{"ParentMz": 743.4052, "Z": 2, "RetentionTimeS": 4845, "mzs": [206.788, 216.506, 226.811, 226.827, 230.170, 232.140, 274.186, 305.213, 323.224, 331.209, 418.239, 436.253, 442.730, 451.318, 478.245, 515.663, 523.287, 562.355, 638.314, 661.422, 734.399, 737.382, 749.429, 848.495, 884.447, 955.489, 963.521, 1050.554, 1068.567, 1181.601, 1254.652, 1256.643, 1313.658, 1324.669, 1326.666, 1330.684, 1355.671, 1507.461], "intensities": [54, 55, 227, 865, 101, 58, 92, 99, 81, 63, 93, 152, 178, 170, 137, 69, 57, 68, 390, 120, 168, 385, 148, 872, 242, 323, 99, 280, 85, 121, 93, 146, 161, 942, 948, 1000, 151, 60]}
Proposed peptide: [+304.2071]-MSDVFALSVGR
Match confidence: confident
Modified residues: a TMTpro tag on the N-terminus | Molecular formula: C59[13C]7H109N15[15N]2O19S | Intensity explained: 38% | Bonds covered: 9 of 10 | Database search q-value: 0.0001 | From protein: Porin (Bd0459, Q6MQK7) | Location: 96-106 | Taxon: Bdellovibrio bacteriovorus
What each peak is: 232.14 is y2; 305.21 is intact tag; 331.21 is y3; 418.24 is y4; 436.25 is b1; 523.29 is b2; 638.31 is b3; 734.40 is prec-H2O(2+); 737.38 is b4; 749.43 is y7; 848.50 is y8; 884.45 is b5; 955.49 is b6; 963.52 is y9; 1050.55 is y10; 1068.57 is b7

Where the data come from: organism=Bdellovibrio bacteriovorus HD100. Experimental condition: strain: HD100 and K-12 MG1655; material: cell pellet; genotype: wild type; medium: Ca/HEPES buffer. Enzyme: trypsin. MS used: Orbitrap Fusion Lumos.